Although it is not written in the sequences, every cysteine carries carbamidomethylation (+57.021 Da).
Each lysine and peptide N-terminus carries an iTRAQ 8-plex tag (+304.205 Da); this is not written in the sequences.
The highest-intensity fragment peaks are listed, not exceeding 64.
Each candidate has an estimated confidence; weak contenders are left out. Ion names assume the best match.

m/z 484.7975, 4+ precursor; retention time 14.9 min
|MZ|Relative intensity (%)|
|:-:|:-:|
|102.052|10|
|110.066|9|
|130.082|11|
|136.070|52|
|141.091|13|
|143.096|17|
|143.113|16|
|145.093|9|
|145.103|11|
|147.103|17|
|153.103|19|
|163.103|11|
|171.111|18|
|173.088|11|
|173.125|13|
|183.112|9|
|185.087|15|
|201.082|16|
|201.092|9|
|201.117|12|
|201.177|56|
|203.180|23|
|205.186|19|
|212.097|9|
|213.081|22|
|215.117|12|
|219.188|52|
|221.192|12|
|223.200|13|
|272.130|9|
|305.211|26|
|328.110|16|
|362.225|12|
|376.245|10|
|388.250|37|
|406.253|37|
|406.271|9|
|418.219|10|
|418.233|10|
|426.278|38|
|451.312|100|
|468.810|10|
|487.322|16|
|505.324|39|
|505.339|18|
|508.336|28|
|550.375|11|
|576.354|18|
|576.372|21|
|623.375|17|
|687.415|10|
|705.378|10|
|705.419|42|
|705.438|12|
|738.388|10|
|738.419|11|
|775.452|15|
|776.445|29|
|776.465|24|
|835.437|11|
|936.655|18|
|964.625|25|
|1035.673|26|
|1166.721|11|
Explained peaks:
| m/z | ion |
|---|---|
| 451.312 | y1 +K |
| 550.375 | y2 +V |
| 426.278 | b2++ +KN |
| 964.625 | b3 +I |
| 1035.673 | b4 +A |
| 1166.721 | b5 +M |
| 936.655 | a3 |
| 305.211 | tag ion |
Matches:
1) KNIAMGYVK: almost certain, 99%
PTMs: only the fixed ones; Elemental formula: C67[13C]21H150N21[15N]3O21S; Theoretical neutral mass: 1935.1744 Da; Error: -6.9 ppm; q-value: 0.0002; Precursor neutral mass: 1935.161 Da; Residues the ladder does not order: K1-N2, G6-Y7

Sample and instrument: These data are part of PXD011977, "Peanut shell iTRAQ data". The specimen is from Arachis hypogaea. Recorded for this sample: run type: fraction series; material: shell; extract: high-pH reversed-phase peptide fraction; itraq channels: mixed treatment conditions. The peptides come from proteins digested with trypsin. Note that the instrument was TripleTOF 5600.